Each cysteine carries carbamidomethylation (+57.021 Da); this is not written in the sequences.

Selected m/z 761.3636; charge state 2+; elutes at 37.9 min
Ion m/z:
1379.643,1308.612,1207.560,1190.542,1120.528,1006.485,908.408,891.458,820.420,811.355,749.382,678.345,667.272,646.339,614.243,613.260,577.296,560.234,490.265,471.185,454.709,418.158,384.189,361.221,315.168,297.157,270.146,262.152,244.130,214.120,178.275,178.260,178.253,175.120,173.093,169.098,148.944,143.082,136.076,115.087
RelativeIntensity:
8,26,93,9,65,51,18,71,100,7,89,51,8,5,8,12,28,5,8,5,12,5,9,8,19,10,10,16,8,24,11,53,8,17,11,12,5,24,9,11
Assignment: AAATSNDAAATSEVSR (99%)
Mods: none
Elemental formula: C59H100N20O27
Error: +3.9 ppm
Explained intensity: 82%
Cleavages seen: 14 of 15
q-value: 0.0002
Protein match: Hypothetical conserved protein (RHE_CH01798, Q2K993)
Precursor neutral mass: 1520.713 Da
Peak assignments: {"y(1)": 175.12, "y(2)": 262.15, "y(3)": 361.22, "y(4)": 490.27, "y(5)": 577.30, "y(6)": 678.35, "y(7)": 749.38, "y(8)": 820.42, "y(9)": 891.46, "y(10)": 1006.49, "y(11)": 1120.53, "y(12)": 1207.56, "y(13)": 1308.61, "y(14)": 1379.64, "b(2)": 143.08, "b(3)": 214.12, "b(4)": 315.17, "y(12)-NH3": 1190.54, "b(4)-H2O": 297.16, "b(5)-H2O": 384.19, "b(7)-H2O": 613.26, "b(7)-NH3": 614.24, "a(2)": 115.09, "int(AT)": 173.09, "int(AAT)": 244.13, "int(TSND)": 418.16}

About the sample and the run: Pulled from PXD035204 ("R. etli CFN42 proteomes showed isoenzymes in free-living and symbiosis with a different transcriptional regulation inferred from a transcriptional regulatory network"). Source species: Rhizobium etli CFN 42. Recorded for this sample: strain: CFN42; material: bacteroids from root nodules; setting: symbiosis with Phaseolus vulgaris; time: 18 days post-inoculation. Cleavage enzyme: trypsin. Measured on LTQ (HCD).